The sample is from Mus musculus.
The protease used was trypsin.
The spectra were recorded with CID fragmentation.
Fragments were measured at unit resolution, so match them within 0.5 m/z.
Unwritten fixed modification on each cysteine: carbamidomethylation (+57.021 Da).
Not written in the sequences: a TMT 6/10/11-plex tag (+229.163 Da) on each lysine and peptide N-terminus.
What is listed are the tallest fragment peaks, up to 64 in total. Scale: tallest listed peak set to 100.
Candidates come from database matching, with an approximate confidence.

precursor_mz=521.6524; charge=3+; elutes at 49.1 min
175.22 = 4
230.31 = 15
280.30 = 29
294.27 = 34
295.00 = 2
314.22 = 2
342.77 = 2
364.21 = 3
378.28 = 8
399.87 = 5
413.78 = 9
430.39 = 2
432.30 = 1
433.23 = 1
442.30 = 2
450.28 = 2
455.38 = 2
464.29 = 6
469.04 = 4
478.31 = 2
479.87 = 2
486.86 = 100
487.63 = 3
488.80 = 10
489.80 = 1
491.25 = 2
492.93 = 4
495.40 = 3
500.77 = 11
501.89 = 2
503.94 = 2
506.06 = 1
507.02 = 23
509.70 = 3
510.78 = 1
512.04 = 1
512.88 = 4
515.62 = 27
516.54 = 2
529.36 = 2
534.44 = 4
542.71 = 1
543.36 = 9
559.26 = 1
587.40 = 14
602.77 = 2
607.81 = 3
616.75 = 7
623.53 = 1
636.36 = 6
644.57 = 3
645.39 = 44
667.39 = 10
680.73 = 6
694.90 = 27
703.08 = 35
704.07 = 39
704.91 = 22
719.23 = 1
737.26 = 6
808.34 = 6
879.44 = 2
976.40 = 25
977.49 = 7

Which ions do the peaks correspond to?
ion	m/z
y1 +R	175.22
y7	737.26
y8 +A	808.34
y9 +A	879.44
y10 +P	976.40
y10^2	488.80
b1 +K	587.40
b1^2	294.27
b3^2 +PA	378.28
b4^2 +A	413.78
b5^2 +T	464.29
b6^2 +G	492.93
b7^2 +T	543.36
b8^2 +F	616.75
b9^2 +G	645.39
b10^2 +V	694.90
b2-NH3	667.39
b7-H2O^2	534.44
b8-H2O^2	607.81
prec-H2O^3	515.62
y10 13C	977.49

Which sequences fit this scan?
* KPAATGTFGVR (prob. 99%)